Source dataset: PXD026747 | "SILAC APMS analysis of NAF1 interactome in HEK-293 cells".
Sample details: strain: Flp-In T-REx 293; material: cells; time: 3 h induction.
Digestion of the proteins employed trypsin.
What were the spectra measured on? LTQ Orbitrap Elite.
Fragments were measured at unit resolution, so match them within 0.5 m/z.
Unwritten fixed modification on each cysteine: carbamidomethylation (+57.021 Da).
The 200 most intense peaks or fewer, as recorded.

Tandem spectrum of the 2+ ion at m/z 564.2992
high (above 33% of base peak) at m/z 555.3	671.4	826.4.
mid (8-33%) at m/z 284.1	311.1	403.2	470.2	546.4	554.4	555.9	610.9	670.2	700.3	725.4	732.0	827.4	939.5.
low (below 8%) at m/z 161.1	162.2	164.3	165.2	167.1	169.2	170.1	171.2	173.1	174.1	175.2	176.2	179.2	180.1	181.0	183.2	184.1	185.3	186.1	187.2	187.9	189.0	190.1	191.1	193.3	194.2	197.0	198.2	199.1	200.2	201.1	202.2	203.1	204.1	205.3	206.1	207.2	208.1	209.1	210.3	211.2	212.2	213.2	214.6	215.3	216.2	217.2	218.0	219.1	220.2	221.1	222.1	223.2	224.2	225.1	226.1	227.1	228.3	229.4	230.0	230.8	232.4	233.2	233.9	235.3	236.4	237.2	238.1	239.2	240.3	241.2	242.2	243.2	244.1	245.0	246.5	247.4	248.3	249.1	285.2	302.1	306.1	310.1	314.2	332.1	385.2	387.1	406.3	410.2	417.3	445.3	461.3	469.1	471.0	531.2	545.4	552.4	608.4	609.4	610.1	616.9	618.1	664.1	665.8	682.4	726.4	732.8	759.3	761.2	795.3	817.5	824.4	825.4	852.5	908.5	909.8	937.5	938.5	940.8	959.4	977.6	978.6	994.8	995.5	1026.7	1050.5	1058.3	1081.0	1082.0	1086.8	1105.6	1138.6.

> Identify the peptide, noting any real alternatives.
STLTDSLVCK(+4)
Match probability: 0.99
Next best: none in contention

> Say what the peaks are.
m/z 311.1: y2+
m/z 410.2: y3+
m/z 725.4: y6+
m/z 826.4: y7+
m/z 939.5: y8+
m/z 470.2: y8++
m/z 189.0: b2+
m/z 302.1: b3+
m/z 403.2: b4+
m/z 817.5: b8+
m/z 977.6: b9+
m/z 284.1: b3-H2O+
m/z 385.2: b4-H2O+
m/z 700.3: b7-H2O+
m/z 959.4: b9-H2O+
m/z 555.3: prec-H2O++
m/z 726.4: y6+ M+1
m/z 827.4: y7+ M+1
m/z 978.6: b9+ M+1

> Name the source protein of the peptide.
Elongation factor 2 (EEF2, P13639), residues 33 to 42.

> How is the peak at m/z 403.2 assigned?
Identity of m/z 403.2: b4+ - the first 4 residues (STLT), charge 1+.

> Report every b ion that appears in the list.
b2, b3, b4, b8 and b9.